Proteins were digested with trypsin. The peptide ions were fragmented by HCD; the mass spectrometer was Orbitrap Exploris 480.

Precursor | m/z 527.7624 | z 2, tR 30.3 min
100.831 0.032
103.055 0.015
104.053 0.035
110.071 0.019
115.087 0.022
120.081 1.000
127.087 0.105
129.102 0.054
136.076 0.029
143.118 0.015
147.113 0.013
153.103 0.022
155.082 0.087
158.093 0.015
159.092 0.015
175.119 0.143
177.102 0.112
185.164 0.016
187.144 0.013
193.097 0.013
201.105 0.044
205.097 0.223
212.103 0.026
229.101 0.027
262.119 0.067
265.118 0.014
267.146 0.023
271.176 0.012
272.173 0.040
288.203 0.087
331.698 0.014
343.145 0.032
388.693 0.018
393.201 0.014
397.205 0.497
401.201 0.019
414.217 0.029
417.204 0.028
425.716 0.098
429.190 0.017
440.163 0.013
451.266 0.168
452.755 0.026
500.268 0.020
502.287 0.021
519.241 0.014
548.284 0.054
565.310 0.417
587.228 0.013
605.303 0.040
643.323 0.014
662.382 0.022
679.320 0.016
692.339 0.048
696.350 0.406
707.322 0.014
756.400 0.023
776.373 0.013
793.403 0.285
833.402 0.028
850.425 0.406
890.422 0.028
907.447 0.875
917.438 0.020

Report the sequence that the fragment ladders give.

The precursor ion (m/z 527.7624, charge 2+) has a neutral mass of 1053.510 Da.

y ladder, read from the C-terminal end, beginning with water plus a proton (19.018):
y1 175.119: +156.101 = R
y2 288.203: +113.084 = L/I
y3 451.266: +163.063 = Y
y4 565.310: +114.044 = N
y5 696.350: +131.040 = M
y6 793.403: +97.053 = P
y7 850.425: +57.022 = G
y8 907.447: +57.022 = G
Last y ion to MH+: 147.07 = F

b ions, from the N-terminus, starting at a proton (1.007):
b2 205.097: +204.090 = a gap that could be F + G
b3 262.119: +57.022 = G

The peptide that matches is FGGPMNYLR, with a calculated mass of 1053.507 Da. The masses do not tell L from I, so that choice is not read from the ladders.

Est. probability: 0.99
Peak annotations: 120.081 (F immonium) | 907.447 (y8) | 397.205 (y6++) | 565.310 (y4) | 696.350 (y5) | 850.425 (y7) | 793.403 (y6) | 205.097 (b2) | 451.266 (y3) | 175.119 (y1) | 177.102 (a2) | 127.087 (internal GP-CO) | 425.716 (y7++) | 155.082 (internal GP) | 288.203 (y2) | 262.119 (b3) | 548.284 (y4-NH3) | 201.105 (internal PM-CO) | 104.053 (M immonium) | 343.145 (internal PMN) | 136.076 (Y immonium) | 890.422 (y8-NH3) | 833.402 (y7-NH3) | 417.204 (y7-NH3++) | 229.101 (internal PM) | 212.103 (internal GGP) | 388.693 (y6-NH3++) | 679.320 (y5-NH3) | 158.093 (y1-NH3) | 587.228 (b6-NH3) | 776.373 (y6-NH3) | 271.176 (y2-NH3)